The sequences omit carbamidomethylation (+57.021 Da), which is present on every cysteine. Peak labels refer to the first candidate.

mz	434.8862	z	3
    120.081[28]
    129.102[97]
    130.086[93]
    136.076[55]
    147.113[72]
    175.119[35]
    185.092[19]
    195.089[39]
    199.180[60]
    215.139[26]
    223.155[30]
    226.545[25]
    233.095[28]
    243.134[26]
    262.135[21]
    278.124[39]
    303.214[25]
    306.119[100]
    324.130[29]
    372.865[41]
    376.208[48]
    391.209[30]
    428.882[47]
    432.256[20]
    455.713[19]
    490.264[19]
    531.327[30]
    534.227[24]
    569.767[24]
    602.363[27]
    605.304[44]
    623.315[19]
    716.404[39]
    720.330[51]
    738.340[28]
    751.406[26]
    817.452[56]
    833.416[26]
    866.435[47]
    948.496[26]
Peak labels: y1 +K (147.113) | y4 +RID (531.327) | y6 +GY (751.406) | y6^2 (376.208) | y7 +D (866.435) | y8^2 +I (490.264) | y9^3 +H (372.865) | b3 +EGH (324.130) | y1-H2O (129.102) | y1-NH3 (130.086) | b3-H2O (306.119) | b5-H2O (534.227) | b8-H2O^2 (455.713) | b10-H2O^2 (569.767) | prec-H2O^3 (428.882) | internal GH (195.089) | imm. Y (136.076)
First choice: EGHIDGYRIDK
How sure: confident, 99%
Modified residues: none; Formula: C56H87N17O19; Precursor error: +0.3 ppm; Bond coverage: 6 of 10; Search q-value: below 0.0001; From protein: Peptidase family protein (Ferpe_1936, H9UEP2); Protein positions: 31-41; Protein's organism: Fervidobacterium pennivorans; Cleavage: one end was not made by the enzyme

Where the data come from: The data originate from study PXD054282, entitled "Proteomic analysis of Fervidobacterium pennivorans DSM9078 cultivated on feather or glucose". Material from Fervidobacterium pennivorans DSM 9078 was analysed. Sample details: strain: DSM 9078; genome: CP003260. Protein cleavage by trypsin. Data acquired on Orbitrap Exploris 480.